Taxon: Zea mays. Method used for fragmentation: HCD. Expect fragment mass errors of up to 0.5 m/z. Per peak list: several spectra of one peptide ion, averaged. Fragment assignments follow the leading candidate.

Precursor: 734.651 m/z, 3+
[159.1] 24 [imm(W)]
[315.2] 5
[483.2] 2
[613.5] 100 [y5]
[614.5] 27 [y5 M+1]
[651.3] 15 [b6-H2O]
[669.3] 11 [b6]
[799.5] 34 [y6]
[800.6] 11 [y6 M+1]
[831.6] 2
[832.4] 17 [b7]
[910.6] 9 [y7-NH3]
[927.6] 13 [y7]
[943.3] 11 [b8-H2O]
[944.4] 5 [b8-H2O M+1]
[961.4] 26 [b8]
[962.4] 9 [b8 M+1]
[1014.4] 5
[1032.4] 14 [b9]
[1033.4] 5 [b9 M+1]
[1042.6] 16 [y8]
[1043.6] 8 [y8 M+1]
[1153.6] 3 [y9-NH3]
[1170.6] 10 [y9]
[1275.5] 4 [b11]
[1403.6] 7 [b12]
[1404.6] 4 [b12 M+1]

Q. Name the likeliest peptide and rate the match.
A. {"EGHDDDYEAQDQWPVELR": 0.99}

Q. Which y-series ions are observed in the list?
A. y5, y6, y7, y8 and y9.

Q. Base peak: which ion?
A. The ion y5 accounts for m/z 613.5: the last 5 residues (PVELR), charge 1+.

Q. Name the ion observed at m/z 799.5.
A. The signal at m/z 799.5 is annotated y6: the last 6 residues (WPVELR), charge 1+.